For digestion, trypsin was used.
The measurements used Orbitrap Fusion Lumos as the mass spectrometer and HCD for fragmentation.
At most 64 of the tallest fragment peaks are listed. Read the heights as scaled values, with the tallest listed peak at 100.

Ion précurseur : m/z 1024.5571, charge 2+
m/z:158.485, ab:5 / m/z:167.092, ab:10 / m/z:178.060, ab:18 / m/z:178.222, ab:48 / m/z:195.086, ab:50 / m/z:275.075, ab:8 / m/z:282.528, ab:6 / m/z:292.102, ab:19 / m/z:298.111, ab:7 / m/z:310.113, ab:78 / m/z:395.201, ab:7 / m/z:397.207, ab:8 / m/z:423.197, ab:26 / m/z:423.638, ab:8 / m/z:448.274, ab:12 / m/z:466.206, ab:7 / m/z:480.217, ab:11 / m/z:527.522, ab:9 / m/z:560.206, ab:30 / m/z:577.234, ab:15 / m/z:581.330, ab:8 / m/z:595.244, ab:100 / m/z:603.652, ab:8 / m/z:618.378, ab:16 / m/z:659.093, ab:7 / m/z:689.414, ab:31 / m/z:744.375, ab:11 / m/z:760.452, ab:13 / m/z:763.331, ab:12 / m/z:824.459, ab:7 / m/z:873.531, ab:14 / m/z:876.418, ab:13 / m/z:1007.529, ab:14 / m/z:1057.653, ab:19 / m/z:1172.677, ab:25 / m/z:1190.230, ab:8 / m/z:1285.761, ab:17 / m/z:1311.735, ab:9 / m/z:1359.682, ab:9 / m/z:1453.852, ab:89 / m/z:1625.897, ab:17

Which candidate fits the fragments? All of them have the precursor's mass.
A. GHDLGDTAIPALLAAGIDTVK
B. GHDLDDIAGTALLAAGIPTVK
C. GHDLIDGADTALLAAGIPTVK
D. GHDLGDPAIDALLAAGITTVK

D

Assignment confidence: 99%
What each peak is:
mz,ion
167.09,a2
195.09,b2
292.10,b3-H2O
310.11,b3
395.20,a4
397.21,int DPAI
423.20,b4
448.27,y4
480.22,b5
577.23,b6-H2O
595.24,b6
618.38,y6
689.41,y7
744.38,b16++
760.45,y8
763.33,b8
873.53,y9
876.42,b9
1057.65,y11
1172.68,y12
1285.76,y13
1359.68,b14
1453.85,y15
1625.90,y17